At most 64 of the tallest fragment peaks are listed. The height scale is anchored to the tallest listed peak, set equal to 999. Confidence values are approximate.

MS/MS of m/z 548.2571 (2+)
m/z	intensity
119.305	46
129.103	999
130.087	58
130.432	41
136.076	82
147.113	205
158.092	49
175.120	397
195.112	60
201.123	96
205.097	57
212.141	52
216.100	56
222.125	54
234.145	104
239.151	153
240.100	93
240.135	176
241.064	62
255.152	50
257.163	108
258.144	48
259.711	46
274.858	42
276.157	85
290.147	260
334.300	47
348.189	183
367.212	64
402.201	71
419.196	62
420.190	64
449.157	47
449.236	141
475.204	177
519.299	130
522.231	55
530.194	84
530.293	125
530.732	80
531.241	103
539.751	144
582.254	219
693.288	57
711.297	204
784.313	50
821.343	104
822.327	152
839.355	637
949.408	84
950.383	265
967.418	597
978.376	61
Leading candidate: KQQEYEDR (almost certain, 99%)
Intensity explained: 52%
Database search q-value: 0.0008
Fragment assignments:
imm Y	136.08
y1-NH3	158.09
y1	175.12
b2-H2O	239.15
b2-NH3	240.14
b2	257.16
y2	290.15
b3-H2O	367.21
y7-H2O++	475.20
precursor-NH3++	539.75
y4	582.25
y5-H2O	693.29
y5	711.30
y6-H2O	821.34
y6-NH3	822.33
y6	839.36
y7-H2O	949.41
y7-NH3	950.38
y7	967.42

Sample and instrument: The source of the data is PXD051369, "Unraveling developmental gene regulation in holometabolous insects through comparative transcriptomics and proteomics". Species: Bombyx mori. Sample details: material: whole animal; time: pupa, day 3 post-pupation; stage: pupa. Peptides were generated by digestion with trypsin. Measured on Orbitrap Exploris 480 (HCD).